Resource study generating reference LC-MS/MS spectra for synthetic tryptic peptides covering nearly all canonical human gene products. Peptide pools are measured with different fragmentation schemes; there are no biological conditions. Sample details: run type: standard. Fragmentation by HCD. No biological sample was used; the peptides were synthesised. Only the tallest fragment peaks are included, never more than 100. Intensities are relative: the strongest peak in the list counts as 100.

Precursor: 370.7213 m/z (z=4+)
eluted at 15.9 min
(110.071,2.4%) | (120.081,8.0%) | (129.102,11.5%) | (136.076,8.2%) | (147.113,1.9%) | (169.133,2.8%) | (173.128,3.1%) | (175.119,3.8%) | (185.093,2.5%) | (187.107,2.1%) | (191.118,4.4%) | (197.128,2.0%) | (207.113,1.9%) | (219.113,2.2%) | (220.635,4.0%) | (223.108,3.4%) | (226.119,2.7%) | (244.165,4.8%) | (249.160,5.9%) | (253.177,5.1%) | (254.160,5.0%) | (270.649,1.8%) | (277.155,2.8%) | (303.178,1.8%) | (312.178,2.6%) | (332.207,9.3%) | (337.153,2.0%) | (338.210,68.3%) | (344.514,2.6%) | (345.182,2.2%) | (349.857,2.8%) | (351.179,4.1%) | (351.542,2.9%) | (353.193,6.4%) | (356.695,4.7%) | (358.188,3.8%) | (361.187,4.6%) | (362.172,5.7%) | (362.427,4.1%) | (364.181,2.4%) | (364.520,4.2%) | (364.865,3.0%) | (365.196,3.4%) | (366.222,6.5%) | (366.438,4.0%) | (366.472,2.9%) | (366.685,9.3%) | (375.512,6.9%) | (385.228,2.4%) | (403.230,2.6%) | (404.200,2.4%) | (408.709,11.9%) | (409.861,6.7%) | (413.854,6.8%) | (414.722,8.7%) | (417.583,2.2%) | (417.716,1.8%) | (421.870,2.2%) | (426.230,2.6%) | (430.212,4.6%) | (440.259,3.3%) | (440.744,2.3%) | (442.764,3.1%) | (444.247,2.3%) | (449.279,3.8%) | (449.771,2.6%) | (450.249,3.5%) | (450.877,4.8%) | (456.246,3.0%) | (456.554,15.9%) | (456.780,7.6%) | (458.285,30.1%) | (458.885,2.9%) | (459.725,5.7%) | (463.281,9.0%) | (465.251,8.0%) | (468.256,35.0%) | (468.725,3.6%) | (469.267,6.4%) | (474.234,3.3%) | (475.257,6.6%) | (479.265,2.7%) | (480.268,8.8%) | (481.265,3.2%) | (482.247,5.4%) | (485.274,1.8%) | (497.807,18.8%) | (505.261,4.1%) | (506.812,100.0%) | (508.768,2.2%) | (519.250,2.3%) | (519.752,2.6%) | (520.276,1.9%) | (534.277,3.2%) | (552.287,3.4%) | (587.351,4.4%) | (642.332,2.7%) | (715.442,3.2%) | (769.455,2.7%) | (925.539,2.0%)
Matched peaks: 129.10 [y1-H2O], 147.11 [y1], 169.13 [int. VP-CO], 185.09 [int. PS], 197.13 [int. VP], 226.12 [b4-NH3^2+], 244.17 [y2], 254.16 [b2], 338.21 [y9^3+], 351.18 [b3-H2O], 366.22 [precursor-H2O^4+], 366.47 [precursor-H2O^4+ 13C], 440.26 [a4], 449.28 [y8-H2O^2+], 449.77 [y8-NH3^2+], 450.25 [b4-H2O], 458.29 [y8^2+], 468.26 [b4], 497.81 [y9-H2O^2+], 506.81 [y9^2+], 587.35 [y5], 715.44 [y6]
Proposed peptides:
#1 RPDVPSLKSQKPK | 0.98
Mods: none
Formula: C65H114N20O19
Calculated monoisotopic mass: 1478.8569 Da
Mass error: -0.6 ppm
Bonds covered: 7 of 12
Neutral mass: 1478.856 Da
Order not shown by the fragments: R1-P2, D3-V4, S6-L7, S9-K11